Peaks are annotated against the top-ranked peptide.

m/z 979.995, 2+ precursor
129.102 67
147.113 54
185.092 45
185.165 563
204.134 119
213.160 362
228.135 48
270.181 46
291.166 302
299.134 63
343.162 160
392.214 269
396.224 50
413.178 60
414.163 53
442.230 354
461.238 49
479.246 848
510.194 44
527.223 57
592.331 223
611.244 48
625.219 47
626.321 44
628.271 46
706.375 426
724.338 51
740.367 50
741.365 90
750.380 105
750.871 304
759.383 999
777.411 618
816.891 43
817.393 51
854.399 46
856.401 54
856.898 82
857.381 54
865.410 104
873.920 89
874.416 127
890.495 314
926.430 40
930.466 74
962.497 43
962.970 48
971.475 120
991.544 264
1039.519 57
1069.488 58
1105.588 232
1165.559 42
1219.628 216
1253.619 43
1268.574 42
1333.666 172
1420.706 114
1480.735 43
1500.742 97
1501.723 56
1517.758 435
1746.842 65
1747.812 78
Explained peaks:
- 147.113: y1
- 204.134: y2
- 291.166: y3
- 392.214: y4
- 479.246: y5
- 592.331: y6
- 706.375: y7
- 777.411: y8
- 890.495: y9
- 991.544: y10
- 1105.588: y11
- 1219.628: y12
- 1333.666: y13
- 1420.706: y14
- 1517.758: y15
- 759.383: y15++
- 816.891: y16++
- 1746.842: y18
- 873.920: y18++
- 930.466: y19++
- 213.160: b2
- 270.181: b3
- 442.230: b5
- 626.321: b7
- 740.367: b8
- 854.399: b9
- 1069.488: b11
- 1253.619: b13
- 1480.735: b15
- 129.102: y1-H2O
- 461.238: y5-H2O
- 1500.742: y15-NH3
- 750.380: y15-H2O++
- 750.871: y15-NH3++
- 865.410: y18-NH3++
- 1165.559: b12-NH3
- 185.165: a2
- 971.475: precursor-NH3++
- 185.092: int(PS)
- 228.135: int(NI)
- 299.134: int(PSN)
- 343.162: int(IGGD)
- 413.178: int(PSNN)
- 414.163: int(DPSN)
- 527.223: int(PSNNN)
- 628.271: int(PSNNNT)
- 817.393: y16++ 13C
- 874.416: y18++ 13C
Interpretation: VIGGDPSNNNTLANISTSGK (confidence 99%)
PTMs: none; Calculated mass: 1957.9705 Da; Intensity explained: 91%; Species: Cellulophaga lytica; Neutral mass: 1957.975 Da; Peptide ends: one end was not made by the enzyme

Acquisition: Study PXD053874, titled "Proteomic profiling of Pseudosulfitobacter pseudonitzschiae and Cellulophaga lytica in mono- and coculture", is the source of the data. Species in the dataset: Cellulophaga lytica and Pseudosulfitobacter pseudonitzschiae. Sample conditions: material: cells from agar colonies; medium: RMAR agar (1.2% agar). The protein sample was treated with trypsin for digestion. The instrument in this experiment was Orbitrap Exploris 480; ions were fragmented by HCD.